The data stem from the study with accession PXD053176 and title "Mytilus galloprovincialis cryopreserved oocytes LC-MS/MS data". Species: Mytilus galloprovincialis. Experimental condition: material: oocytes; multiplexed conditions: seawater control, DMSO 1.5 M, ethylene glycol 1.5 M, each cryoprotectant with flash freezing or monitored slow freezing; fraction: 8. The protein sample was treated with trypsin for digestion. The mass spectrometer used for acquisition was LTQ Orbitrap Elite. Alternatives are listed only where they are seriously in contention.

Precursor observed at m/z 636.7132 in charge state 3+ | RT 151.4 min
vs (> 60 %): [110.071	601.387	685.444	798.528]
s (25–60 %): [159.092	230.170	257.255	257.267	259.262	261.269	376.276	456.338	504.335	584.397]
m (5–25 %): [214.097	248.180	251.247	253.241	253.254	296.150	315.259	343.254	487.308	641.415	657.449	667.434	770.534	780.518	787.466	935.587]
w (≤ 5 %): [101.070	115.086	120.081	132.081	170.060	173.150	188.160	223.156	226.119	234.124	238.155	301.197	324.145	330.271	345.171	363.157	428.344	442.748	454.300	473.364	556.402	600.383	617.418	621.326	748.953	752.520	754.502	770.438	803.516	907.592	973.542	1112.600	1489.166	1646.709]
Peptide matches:
#1 [TMT6plex]-LLQTLHWWPQK[TMT6plex] (very strong)
Modified residues: a TMT 6/10/11-plex tag on the N-terminus and a TMT 6/10/11-plex tag on K11
Backbone bonds with an ion: 10 of 10
Protein match: Mannosyl-oligosaccharide glucosidase (MGAL_10B082027, A0A8B6FVC7)
Position in protein: 612-622
Organism: Mytilus galloprovincialis
Interpreted peaks:
  376.28 y(1)
  504.34 y(2)
  601.39 y(3)
  301.20 y(3)++
  787.47 y(4)
  973.54 y(5)
  343.25 b(1)
  456.34 b(2)
  584.40 b(3)
  685.44 b(4)
  798.53 b(5)
  935.59 b(6)
  487.31 y(2)-NH3
  770.44 y(4)-NH3
  667.43 b(4)-H2O
  780.52 b(5)-H2O
  315.26 a(1)
  428.34 a(2)
  556.40 a(3)
  657.45 a(4)
  770.53 a(5)
  907.59 a(6)
  226.12 PQ internal
  296.15 HW-CO internal
  324.15 HW internal
  101.07 immonium Q
  110.07 immonium H
  159.09 immonium W
  230.17 whole tag